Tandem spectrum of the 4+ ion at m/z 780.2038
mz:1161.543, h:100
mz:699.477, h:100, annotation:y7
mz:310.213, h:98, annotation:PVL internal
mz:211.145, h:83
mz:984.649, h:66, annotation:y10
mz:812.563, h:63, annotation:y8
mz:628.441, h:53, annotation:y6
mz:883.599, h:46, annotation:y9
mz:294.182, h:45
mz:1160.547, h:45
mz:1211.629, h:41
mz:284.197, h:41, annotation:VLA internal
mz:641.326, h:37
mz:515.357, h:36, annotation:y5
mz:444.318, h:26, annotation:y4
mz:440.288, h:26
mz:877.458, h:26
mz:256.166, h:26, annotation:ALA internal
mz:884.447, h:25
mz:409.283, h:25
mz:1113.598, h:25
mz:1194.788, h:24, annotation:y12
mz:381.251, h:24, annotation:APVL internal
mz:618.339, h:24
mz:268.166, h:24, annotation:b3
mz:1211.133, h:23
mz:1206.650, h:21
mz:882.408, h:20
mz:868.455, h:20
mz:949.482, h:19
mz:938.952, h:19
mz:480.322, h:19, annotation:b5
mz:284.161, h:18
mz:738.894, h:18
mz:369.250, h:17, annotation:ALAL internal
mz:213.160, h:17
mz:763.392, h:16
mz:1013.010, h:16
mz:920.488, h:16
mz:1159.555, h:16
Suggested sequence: VAPVLATGC(cam)TTVIKPAEQSPLTALALAALIK
Match confidence: 90%
Elemental formula: C141H245N35O41S
Matched intensity: 47%
Bond coverage: 10 of 30
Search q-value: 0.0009
From protein: Aldehyde dehydrogenase 1A1-like (LOC113512475, A0A6J1WEK4)
Neutral mass: 3116.786 Da
Order not shown by the fragments: V1-P3, V4-L5, A6-S19, P20-L21, A28-K31

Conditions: The biological material was derived from Galleria mellonella. Recorded for this sample: material: saliva; time: larva; medium: beeswax. Digestion protease: trypsin. The instrument was Q Exactive HF.